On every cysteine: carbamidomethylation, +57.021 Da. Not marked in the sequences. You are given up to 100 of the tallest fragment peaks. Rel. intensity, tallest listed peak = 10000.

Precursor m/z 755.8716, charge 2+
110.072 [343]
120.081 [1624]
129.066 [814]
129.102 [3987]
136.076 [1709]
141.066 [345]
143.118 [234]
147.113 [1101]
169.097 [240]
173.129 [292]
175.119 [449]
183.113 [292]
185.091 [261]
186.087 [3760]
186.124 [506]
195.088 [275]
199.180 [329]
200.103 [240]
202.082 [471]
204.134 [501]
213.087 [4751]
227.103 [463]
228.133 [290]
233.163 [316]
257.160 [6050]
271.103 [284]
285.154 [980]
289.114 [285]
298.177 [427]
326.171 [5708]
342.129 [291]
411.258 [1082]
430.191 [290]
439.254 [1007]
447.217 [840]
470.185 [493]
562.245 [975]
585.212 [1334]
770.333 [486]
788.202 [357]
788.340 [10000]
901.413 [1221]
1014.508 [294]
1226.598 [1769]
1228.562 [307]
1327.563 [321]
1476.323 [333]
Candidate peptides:
1) AGGVPDIIPEDQDGK 0.99
Molecular formula: C64H103N17O25
Calculated mass: 1509.7311 Da
Error: -1.6 ppm
Intensity explained: 70%
Bonds covered: 9 of 14
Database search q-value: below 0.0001
Measured neutral mass: 1509.729 Da
Identified fragments: y_7 788.340; a_4 257.160; internal-PDI 326.171; y_1-H2O 129.102; b_3 186.087; y_11 1226.598; internal-PEDQD 585.212; y_1 147.113; internal-PDII 439.254; b_4 285.154; y_5 562.245; y_4 447.217; b_2 129.066; y_2-H2O 186.124; y_2 204.134; internal-PEDQ 470.185; y_7-H2O 770.333; y_9 1014.508; internal-PED 342.129; y_4-NH3 430.191

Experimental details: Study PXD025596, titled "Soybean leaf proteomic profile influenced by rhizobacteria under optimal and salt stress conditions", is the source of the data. organism=Glycine max. Sample details: material: leaf; setting: growth chamber, vermiculite; time: 28 days after planting. Peptides were produced with trypsin as the protease. Source instrument: Q Exactive HF.